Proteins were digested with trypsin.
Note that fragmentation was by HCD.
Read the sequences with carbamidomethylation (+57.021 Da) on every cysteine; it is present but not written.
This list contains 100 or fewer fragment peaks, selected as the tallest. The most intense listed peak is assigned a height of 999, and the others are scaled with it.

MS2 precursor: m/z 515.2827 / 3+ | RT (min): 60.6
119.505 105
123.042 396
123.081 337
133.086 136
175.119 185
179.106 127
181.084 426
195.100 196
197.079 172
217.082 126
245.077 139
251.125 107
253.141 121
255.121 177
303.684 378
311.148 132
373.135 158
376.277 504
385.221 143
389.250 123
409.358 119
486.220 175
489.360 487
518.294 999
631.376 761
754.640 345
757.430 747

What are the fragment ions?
{"y1": 175.119, "a2": 217.082, "b2": 245.077, "b3": 373.135, "y3": 389.250, "b4": 486.220, "y4": 518.294, "y5": 631.376}

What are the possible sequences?
#1 DEQLLTNVLETLR (99%)

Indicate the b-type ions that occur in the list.
b2, b3 and b4.

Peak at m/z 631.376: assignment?
Ion y5 is the peak at m/z 631.376: the last 5 residues (LETLR), charge 1+.

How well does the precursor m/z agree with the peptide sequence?
The calculated m/z equals 515.2824; accordingly, the error equals +0.6 ppm.

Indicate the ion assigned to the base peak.
Peak m/z 518.294 -> y4: the last 4 residues (ETLR), charge 1+.